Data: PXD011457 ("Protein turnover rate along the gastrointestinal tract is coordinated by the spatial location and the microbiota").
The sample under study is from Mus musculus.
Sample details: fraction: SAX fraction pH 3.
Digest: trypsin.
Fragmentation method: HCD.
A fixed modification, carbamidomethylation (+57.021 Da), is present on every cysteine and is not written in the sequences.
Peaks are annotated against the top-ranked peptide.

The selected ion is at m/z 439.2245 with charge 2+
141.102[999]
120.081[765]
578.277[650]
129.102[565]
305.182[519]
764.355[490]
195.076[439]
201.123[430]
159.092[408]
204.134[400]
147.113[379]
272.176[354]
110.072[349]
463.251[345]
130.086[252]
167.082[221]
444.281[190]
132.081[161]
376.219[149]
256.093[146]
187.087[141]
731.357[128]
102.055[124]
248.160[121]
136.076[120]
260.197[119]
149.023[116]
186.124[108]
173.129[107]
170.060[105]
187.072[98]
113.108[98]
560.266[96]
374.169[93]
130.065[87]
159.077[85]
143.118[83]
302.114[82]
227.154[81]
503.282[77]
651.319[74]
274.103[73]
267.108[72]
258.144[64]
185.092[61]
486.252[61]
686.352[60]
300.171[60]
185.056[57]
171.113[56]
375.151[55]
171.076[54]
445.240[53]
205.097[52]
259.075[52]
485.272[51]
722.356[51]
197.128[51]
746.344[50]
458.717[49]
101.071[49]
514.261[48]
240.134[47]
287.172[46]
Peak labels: 147.113 -> y1, 204.134 -> y2, 305.182 -> y3, 376.219 -> y4, 463.251 -> y5, 578.277 -> y6, 764.355 -> y7, 300.171 -> b2, 129.102 -> y1-H2O, 130.086 -> y1-NH3, 186.124 -> y2-H2O, 287.172 -> y3-H2O, 445.240 -> y5-H2O, 560.266 -> y6-H2O, 746.344 -> y7-H2O, 374.169 -> y7-NH3++, 272.176 -> a2, 256.093 -> internal-DSA-H2O, 274.103 -> internal-DSA, 375.151 -> internal-DSAT, 159.092 -> imm(W)
Peptide call: IWDSATGK, 99%
Modified residues: none
Precursor mass error: +0.4 ppm
Matched intensity: 46%
Cleavages seen: 7 of 7
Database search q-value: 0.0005
Source protein: Apoptotic protease-activating factor 1 (Apaf1, O88879)
Location: 683-690
Taxon: Mus musculus
Precursor neutral mass: 876.434 Da